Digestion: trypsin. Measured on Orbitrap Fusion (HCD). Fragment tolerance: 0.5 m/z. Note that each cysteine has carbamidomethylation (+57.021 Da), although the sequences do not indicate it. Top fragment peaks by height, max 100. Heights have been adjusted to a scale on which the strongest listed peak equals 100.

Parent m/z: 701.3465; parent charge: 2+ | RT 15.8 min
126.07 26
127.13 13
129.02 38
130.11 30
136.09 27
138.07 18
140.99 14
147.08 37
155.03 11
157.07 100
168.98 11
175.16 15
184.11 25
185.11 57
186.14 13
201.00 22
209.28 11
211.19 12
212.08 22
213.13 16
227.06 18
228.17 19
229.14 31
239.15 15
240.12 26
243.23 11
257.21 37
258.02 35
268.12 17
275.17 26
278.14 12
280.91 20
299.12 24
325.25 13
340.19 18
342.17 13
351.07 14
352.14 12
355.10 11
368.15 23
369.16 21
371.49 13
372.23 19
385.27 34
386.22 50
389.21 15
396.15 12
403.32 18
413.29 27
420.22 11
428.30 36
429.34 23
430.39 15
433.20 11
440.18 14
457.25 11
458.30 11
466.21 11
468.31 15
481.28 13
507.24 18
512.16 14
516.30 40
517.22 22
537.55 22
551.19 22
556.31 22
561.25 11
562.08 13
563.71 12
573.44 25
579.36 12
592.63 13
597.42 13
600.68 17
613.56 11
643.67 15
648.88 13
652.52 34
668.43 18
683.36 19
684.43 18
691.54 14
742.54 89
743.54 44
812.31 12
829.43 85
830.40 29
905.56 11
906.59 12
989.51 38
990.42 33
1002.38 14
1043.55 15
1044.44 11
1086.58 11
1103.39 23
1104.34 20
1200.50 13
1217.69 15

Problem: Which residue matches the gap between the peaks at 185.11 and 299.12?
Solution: The residue matching the gap of 114.01 is asparagine (N), residue mass 114.04.

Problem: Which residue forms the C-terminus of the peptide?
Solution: Lysine, K.

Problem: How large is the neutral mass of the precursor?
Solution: The value is 1400.678 Da, the product of (m/z − 1.00728) and 2.

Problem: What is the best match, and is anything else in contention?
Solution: ALNNCSPELQQK
Reliability: 99%
Competing matches: none in contention

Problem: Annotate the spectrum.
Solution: {"y1": 147.08, "y2": 275.17, "y3": 403.32, "y4": 516.30, "y6": 742.54, "y7": 829.43, "y8": 989.51, "y9": 1103.39, "y10": 1217.69, "b2": 185.11, "b3": 299.12, "b4": 413.29, "y1-H2O": 129.02, "y2-H2O": 257.21, "y3-NH3": 386.22, "y10-NH3": 1200.50, "b4-NH3": 396.15, "b5-NH3": 556.31, "a2": 157.07, "y3-H2O or a4": 385.27, "y6 iso1": 743.54, "y7 iso1": 830.40, "y9 iso1": 1104.34}

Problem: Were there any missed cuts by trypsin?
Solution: Count: 0.

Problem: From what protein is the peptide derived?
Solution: Carbonyl reductase (NADPH) (A0A481BPQ4), residues 146 to 157 (other genes whose proteins hold it: 7).

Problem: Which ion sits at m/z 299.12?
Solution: The signal at m/z 299.12 corresponds to b3, namely the first 3 residues (ALN), charge 1+.

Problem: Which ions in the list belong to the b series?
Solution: b2, b3 and b4.